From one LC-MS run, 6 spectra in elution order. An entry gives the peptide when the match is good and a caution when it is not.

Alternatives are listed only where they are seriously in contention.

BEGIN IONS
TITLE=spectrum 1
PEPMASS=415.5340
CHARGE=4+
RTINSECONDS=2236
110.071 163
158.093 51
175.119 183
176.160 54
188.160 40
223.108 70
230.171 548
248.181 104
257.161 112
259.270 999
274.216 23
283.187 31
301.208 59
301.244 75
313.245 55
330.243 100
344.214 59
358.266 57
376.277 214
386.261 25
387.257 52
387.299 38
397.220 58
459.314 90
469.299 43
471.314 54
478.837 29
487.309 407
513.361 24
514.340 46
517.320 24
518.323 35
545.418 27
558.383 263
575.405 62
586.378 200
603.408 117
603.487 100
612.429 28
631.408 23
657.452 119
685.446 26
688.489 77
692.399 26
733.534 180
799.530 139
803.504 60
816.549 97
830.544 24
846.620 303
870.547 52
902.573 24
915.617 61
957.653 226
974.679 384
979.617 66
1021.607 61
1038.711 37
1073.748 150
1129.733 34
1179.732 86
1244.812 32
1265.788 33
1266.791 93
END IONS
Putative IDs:
  (tmt)-KEVVQLK(tmt)K(tmt), very likely
  K(tmt)EVVQLK(tmt)K(tmt), long shot
The peaks do not settle the modification site.
Precursor error: +0.4 ppm | Cleavages seen: 7 of 7
Labelled peaks (first sequence): y1 +K(tmt) at 376.277, y2 +K(tmt) at 733.534, y3 +L at 846.620, y4 +Q at 974.679, y5 +V at 1073.748, b1 +(tmt)-K at 358.266, b2 +E at 487.309, b3 +V at 586.378, b4 +V at 685.446, y4-NH3 at 957.653, b2-H2O at 469.299, a2 at 459.314, a3 at 558.383, a4 at 657.452, whole tag at 230.171

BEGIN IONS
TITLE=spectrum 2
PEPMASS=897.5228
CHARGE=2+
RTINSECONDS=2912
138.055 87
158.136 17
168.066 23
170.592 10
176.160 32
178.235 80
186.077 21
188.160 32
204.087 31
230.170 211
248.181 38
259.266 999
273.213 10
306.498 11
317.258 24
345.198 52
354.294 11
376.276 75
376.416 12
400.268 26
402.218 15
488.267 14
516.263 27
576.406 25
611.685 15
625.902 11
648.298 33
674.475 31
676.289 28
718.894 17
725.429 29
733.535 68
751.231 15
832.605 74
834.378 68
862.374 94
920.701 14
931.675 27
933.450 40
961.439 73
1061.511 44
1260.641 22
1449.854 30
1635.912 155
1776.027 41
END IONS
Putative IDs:
  (tmt)-DGNC(cam)WVVK(tmt)K(tmt) picked at isotope +1, near certain
Cleavages seen: 8 of 8 | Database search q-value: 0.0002
Labelled peaks: y1 +K(tmt) at 376.276, y2 +K(tmt) at 733.535, y3 +V at 832.605, y4 +V at 931.675, b1 +(tmt)-D at 345.198, b2 +G at 402.218, b3 +N at 516.263, b4 +C(cam) at 676.289, b5 +W at 862.374, b6 +V at 961.439, a3 at 488.267, a4 at 648.298, a5 at 834.378, a6 at 933.450, whole tag at 230.170

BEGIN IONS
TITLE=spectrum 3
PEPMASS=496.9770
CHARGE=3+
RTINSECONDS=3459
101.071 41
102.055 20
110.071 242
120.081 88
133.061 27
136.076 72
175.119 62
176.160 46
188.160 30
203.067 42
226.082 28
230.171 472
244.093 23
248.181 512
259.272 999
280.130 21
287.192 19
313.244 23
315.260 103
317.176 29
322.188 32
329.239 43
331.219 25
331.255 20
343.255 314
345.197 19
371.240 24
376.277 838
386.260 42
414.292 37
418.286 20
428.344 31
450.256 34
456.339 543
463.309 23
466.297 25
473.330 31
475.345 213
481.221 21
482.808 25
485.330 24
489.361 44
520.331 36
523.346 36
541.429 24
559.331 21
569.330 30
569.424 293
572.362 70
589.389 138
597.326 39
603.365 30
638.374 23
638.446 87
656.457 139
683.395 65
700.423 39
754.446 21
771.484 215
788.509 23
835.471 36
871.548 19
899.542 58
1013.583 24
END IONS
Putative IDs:
  (tmt)-IILSDQNVK(tmt) picked at isotope +1, near certain
Cleavages seen: 8 of 8 | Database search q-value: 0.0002
Labelled peaks: y1 +K(tmt) at 376.277, y2 +V at 475.345, y3 +N at 589.389, b1 +(tmt)-I at 343.255, b2 +I at 456.339, b3 +L at 569.424, b4 +S at 656.457, b5 +D at 771.484, b6 +Q at 899.542, b7 +N at 1013.583, y3-NH3 at 572.362, y4-NH3 at 700.423, b4-H2O at 638.446, a1 at 315.260, a2 at 428.344, a3 at 541.429, a6 at 871.548, int SD at 203.067, int DQ at 244.093, Imm-Q at 101.071, whole tag at 230.171

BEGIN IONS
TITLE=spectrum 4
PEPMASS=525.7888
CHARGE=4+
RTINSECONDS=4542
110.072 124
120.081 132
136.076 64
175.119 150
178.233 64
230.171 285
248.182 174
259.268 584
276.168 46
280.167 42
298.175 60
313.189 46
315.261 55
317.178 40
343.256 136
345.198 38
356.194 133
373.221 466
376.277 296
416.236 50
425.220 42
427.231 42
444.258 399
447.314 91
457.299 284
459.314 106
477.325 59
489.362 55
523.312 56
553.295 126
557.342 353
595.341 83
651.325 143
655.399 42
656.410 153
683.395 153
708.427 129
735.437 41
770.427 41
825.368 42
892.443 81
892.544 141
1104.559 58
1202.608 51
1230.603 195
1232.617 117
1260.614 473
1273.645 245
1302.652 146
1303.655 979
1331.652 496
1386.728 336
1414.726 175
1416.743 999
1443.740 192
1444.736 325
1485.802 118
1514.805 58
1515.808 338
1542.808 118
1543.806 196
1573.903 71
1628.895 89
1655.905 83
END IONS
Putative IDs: none found

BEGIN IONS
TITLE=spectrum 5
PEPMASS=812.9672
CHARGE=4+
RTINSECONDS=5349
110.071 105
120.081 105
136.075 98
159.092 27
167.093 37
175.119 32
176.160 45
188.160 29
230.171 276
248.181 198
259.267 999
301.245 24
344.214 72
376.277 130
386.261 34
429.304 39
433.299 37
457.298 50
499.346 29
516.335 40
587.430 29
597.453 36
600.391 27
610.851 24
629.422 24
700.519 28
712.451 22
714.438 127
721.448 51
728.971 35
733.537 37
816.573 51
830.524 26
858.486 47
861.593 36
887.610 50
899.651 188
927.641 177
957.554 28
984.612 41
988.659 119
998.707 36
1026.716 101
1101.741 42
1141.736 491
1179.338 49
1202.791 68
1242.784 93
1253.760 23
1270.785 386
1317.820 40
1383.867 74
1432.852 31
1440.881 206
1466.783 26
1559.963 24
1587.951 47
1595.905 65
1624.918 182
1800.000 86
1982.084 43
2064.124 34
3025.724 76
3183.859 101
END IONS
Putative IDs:
  (tmt)-K(tmt)LNLVDELGFYDDTITAM(ox)K(tmt)K(tmt) picked at isotope +2, near certain
Cleavages seen: 11 of 19 | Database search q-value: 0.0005
Labelled peaks: y1 +K(tmt) at 376.277, y2 +K(tmt) at 733.537, b1 +(tmt)-K(tmt) at 587.430, b2 +L at 700.519, b4 +NL at 927.641, b5 +V at 1026.716, b6 +D at 1141.736, b7 +E at 1270.785, b8 +L at 1383.867, b9 +G at 1440.881, b10 +F at 1587.951, y3-CH4SO at 816.573, y4-CH4SO at 887.610, y5-CH4SO at 988.659, y6-CH4SO at 1101.741, y7-CH4SO at 1202.791, y8-CH4SO at 1317.820, y9-CH4SO at 1432.852, y10-CH4SO at 1595.905, y12-CH4SO at 1800.000, b7-NH3 at 1253.760, b14-H2O at 2064.124, a4 at 899.651, a7 at 1242.784, a10 at 1559.963, Imm-F at 120.081, Imm-Y at 136.075, whole tag at 230.171

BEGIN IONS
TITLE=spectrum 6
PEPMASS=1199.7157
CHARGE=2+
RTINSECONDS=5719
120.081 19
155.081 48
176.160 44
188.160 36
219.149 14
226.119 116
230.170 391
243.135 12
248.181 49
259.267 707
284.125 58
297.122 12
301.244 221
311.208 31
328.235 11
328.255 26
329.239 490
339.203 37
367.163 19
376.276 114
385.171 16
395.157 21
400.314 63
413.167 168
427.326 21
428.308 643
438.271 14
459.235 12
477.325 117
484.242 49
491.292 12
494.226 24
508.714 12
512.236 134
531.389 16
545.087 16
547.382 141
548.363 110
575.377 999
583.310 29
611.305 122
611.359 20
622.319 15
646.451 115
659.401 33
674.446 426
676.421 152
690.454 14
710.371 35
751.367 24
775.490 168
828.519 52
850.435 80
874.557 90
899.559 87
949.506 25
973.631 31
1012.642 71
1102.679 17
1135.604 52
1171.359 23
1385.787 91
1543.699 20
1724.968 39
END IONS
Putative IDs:
  (tmt)-VVFVPGALPGEEVVVQATK(tmt) picked at isotope +1, near certain
Cleavages seen: 15 of 18 | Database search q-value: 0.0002
Labelled peaks: y1 +K(tmt) at 376.276, y2 +T at 477.325, y3 +A at 548.363, y4 +Q at 676.421, y5 +V at 775.490, y6 +V at 874.557, y7 +V at 973.631, y8 +E at 1102.679, y11 +PGE at 1385.787, b1 +(tmt)-V at 329.239, b2 +V at 428.308, b3 +F at 575.377, b4 +V at 674.446, b6 +PG at 828.519, b7 +A at 899.559, b8 +L at 1012.642, y4-NH3 at 659.401, a1 at 301.244, a2 at 400.314, a3 at 547.382, a4 at 646.451, int PG at 155.081, int PGA at 226.119, int PGE at 284.125, int PGAL at 339.203, int PGEE at 413.167, int PGEEV at 512.236, int PGEEVV at 611.305, Imm-F at 120.081, whole tag at 230.170

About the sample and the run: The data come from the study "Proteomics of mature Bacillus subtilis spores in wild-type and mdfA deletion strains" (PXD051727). The sample originates from Bacillus subtilis PY79. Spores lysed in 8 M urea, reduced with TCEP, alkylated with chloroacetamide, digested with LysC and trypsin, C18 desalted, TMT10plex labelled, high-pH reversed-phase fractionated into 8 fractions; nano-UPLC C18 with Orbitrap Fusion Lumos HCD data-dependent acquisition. The sample: strain: PY79; material: mature spores; extract: high pH reversed-phase peptide fraction; fraction: 6. Proteolysis: trypsin.